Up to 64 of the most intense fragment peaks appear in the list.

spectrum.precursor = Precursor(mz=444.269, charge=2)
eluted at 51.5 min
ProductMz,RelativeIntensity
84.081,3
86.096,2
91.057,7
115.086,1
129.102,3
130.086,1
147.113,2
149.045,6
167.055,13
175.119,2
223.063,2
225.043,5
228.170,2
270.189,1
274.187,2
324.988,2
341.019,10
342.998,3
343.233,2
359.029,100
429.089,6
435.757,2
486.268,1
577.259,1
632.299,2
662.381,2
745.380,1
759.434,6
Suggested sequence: KPSLLSSR (confidence 0.90)
Mods: none; Formula: C38H70N12O12; Calculated mass: 886.5236 Da; Intensity explained: 9%; Bonds covered: 3 of 7; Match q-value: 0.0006; Measured neutral mass: 886.523 Da
Labelled peaks: y7 = 759.434; K-NH3 immonium = 84.081; y6 = 662.381; L/I immonium = 86.096; y1 = 175.119; parent-NH3++ = 435.757

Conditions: Conditions of this sample: organism: Saccharomyces cerevisiae. Protein cleavage by trypsin. Fragmentation technique: HCD.